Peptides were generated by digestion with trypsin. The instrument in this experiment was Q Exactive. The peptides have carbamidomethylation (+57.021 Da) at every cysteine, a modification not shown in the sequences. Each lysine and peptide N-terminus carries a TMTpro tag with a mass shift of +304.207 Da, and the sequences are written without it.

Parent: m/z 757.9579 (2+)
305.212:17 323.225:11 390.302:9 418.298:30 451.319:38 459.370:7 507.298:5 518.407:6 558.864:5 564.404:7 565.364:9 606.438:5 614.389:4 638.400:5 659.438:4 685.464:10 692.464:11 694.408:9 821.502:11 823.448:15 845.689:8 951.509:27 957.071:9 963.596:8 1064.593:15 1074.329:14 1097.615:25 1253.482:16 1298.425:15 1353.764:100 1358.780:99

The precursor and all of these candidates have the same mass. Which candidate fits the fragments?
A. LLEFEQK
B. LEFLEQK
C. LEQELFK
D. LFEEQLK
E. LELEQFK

D, that is, LFEEQLK.

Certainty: secure, 99%
What each peak is: tag ion (305.212), a1 (390.302), b1 (418.298), y1 (451.319), y2 (564.404), b2 (565.364), y3 (692.464), b3 (694.408), y4 (821.502), b4 (823.448), b5 (951.509), b6 (1064.593), y6 (1097.615)